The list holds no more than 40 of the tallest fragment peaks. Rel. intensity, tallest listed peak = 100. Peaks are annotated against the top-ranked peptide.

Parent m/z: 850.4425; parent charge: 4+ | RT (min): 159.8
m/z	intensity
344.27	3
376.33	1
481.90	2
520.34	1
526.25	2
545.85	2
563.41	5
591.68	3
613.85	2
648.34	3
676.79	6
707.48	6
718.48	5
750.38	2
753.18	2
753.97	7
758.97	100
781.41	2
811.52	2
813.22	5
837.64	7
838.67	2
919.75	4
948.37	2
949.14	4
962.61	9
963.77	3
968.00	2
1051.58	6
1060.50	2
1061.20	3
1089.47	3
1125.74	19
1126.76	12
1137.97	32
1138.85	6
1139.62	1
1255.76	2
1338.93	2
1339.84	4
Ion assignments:
- 919.75: y17++
- 707.48: y20+++
- 1089.47: y21++
- 1137.97: y22++
- 758.97: y22+++
- 813.22: y23+++
- 718.48: b4
- 962.61: b6
- 1125.74: b7
- 1051.58: y20-H2O++
- 963.77: b6 isotope
- 1126.76: b7 isotope
Sequences that fit: {"(tmt)-VLFEMLYPGPQGPGPALAPWSGDRDELTR": "90%"}
Modifications: a TMT 6/10/11-plex tag on the N-terminus; Error: +2.3 ppm; Explained intensity: 71%; Backbone bonds with an ion: 6 of 28; Source protein: UBR-type domain-containing protein (PAPYR_8638, A0ABQ8UDN7); Residues: 936-964; Taxon: Paratrimastix pyriformis; Measured neutral mass: 3397.741 Da

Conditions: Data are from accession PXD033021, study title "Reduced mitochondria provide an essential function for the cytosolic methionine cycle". This sample is of Paratrimastix pyriformis origin. Proteins were digested with trypsin. Which instrument and fragmentation? Orbitrap Fusion and CID. Low-resolution MS/MS; allow 0.5 m/z on fragment masses.